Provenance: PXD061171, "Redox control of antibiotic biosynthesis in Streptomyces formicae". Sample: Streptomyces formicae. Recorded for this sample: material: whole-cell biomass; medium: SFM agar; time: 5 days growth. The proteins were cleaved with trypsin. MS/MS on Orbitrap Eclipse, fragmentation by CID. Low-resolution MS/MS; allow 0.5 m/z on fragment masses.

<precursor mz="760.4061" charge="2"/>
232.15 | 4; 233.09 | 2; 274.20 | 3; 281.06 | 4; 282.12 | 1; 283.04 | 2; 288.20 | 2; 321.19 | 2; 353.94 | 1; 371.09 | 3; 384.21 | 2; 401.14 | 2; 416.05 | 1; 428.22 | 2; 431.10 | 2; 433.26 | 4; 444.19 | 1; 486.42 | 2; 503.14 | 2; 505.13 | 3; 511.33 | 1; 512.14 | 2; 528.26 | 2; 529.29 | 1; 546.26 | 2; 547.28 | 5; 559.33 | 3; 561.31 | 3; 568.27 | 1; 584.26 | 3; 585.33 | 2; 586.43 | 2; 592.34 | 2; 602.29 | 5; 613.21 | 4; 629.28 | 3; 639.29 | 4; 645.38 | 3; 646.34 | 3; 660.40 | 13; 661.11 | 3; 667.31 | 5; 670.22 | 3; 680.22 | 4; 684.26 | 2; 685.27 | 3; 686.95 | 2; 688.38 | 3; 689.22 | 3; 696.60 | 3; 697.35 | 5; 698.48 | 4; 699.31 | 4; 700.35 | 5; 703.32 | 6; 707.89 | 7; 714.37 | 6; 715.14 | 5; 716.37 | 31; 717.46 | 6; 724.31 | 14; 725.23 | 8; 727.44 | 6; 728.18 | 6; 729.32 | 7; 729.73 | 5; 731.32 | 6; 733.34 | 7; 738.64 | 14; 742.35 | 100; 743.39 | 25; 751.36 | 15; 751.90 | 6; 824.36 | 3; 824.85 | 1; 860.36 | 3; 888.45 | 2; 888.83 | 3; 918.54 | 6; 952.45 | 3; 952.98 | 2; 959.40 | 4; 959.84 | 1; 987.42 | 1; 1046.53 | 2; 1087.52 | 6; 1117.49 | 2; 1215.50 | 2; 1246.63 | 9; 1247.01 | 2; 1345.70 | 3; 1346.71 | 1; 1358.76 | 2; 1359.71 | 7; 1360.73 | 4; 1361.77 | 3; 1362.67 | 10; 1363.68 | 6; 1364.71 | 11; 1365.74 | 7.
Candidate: (tmtpro)-QQVEEQAEVR (confidence 90%)
Chemical formula: C57[13C]7H107N17[15N]2O23
Calculated monoisotopic mass: 1518.7963 Da
Precursor error: +0.9 ppm
Bond coverage: 8 of 9
Assigned peaks: 274.20 is y2, 602.29 is y5, 731.32 is y6, 860.36 is y7, 959.40 is y8, 1087.52 is y9, 433.26 is b1, 561.31 is b2, 660.40 is b3, 918.54 is b5, 1046.53 is b6, 1246.63 is b8, 1345.70 is b9, 584.26 is y5-H2O, 714.37 is y6-NH3, 751.36 is p-H2O 2+, 1346.71 is b9 13C